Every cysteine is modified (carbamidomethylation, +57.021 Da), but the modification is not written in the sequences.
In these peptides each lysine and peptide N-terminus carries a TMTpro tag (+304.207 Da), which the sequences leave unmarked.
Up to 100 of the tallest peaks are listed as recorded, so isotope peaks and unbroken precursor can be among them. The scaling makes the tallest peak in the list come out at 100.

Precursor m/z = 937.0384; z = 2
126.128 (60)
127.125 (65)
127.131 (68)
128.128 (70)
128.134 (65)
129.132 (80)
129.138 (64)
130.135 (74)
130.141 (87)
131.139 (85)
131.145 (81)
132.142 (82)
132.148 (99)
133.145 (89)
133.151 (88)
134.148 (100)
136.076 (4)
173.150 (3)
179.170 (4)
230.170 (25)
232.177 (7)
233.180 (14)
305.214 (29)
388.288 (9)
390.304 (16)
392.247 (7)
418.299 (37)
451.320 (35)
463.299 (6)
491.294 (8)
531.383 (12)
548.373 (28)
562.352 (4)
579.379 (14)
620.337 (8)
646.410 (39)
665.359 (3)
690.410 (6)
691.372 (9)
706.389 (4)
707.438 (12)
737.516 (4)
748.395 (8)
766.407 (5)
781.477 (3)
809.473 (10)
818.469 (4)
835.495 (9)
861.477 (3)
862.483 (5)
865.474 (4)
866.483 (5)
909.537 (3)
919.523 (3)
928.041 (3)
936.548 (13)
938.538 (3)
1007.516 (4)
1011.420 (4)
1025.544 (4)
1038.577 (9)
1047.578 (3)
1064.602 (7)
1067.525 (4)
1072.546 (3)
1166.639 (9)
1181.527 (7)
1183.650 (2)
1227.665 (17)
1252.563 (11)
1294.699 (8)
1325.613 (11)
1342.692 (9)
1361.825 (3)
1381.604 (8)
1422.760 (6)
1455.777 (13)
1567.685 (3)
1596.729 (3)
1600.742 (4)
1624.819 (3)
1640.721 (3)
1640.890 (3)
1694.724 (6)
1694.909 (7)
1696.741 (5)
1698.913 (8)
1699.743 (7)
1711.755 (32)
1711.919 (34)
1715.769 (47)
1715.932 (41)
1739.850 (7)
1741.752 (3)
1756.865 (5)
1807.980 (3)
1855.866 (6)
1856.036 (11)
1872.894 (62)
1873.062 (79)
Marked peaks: tag reporter = 126.128, tag reporter = 127.125, tag reporter = 127.131, tag reporter = 128.128, tag reporter = 128.134, tag reporter = 129.132, tag reporter = 129.138, tag reporter = 130.135, tag reporter = 130.141, tag reporter = 131.139, tag reporter = 131.145, tag reporter = 132.142, tag reporter = 132.148, tag reporter = 133.145, tag reporter = 133.151, tag reporter = 134.148, imm. Y = 136.076, cleaved tag = 305.214, a1 = 390.304, b1 = 418.299, y1 = 451.320, b2 = 531.383, y2-NH3 = 562.352, y2 = 579.379, b3 = 646.410, y3-NH3 = 690.410, y3 = 707.438, a4 = 781.477, b4 = 809.473, y4-NH3 = 818.469, y4 = 835.495, b5-H2O = 919.523, p-H2O^2+ = 928.041, b6 = 1038.577, y6-NH3 = 1047.578, y6 = 1064.602, b7 = 1166.639, y7 = 1227.665, b8 = 1294.699, y8 = 1342.692, b9 = 1422.760, y9 = 1455.777, p = 1873.062
Rank 1: ILDYQTQQQK, 99%
Molecular formula: C71[13C]14H139N17[15N]4O25
Precursor mass error: +1.1 ppm
Measured neutral mass: 1872.062 Da
Order not shown by the fragments: Q5-T6

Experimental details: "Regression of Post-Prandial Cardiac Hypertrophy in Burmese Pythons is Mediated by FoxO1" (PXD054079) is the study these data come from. Sample source (organism): Python bivittatus. The sample: material: heart ventricle tissue; mixed: pooled feeding timepoints (TMT multiplex). Protease: trypsin. The data come from Q Exactive HF-X. Charge deconvolution was applied to those fragments whose charge was readable.